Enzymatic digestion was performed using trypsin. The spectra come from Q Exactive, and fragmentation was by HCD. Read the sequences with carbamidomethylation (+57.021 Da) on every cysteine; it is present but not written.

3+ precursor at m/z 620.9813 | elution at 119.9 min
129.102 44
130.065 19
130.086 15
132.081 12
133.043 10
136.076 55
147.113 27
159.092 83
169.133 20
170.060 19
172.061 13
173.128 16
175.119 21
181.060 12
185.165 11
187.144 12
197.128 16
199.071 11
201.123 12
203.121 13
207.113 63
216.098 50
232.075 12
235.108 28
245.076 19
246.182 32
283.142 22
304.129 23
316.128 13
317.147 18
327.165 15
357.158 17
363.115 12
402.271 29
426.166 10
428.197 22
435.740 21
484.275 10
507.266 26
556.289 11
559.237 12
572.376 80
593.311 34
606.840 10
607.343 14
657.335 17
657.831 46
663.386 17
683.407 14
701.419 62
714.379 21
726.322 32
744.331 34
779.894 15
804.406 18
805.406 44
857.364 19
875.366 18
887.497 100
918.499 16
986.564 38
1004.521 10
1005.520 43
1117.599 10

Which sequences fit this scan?
SQTPVCAMVWEGLGVVK 99%

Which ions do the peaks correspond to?
147.11: y1; 246.18: y2; 173.13: y3++; 402.27: y4; 572.38: y6; 701.42: y7; 887.50: y8; 986.56: y9; 1117.60: y10; 216.10: b2; 317.15: b3; 744.33: b7; 875.37: b8; 129.10: y1-H2O; 130.09: y1-NH3; 683.41: y7-H2O; 435.74: y8-NH3++; 199.07: b2-NH3; 726.32: b7-H2O; 857.36: b8-H2O; 169.13: internal PV-CO; 197.13: internal PV; 232.08: internal CA; 316.13: internal WE; 327.17: internal QTP; 357.16: internal PVC; 363.12: internal CAM; 428.20: internal PVCA; 559.24: internal PVCAM; 133.04: immonium C(cam); 159.09: immonium W

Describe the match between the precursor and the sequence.
A theoretical m/z of 620.9831 puts the error at -2.8 ppm.

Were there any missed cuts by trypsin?
Missed sites: 0.

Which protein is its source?
Nucleoside diphosphate kinase (NEMVEDRAFT_v1g169568, A7SE68), residues 69 to 85.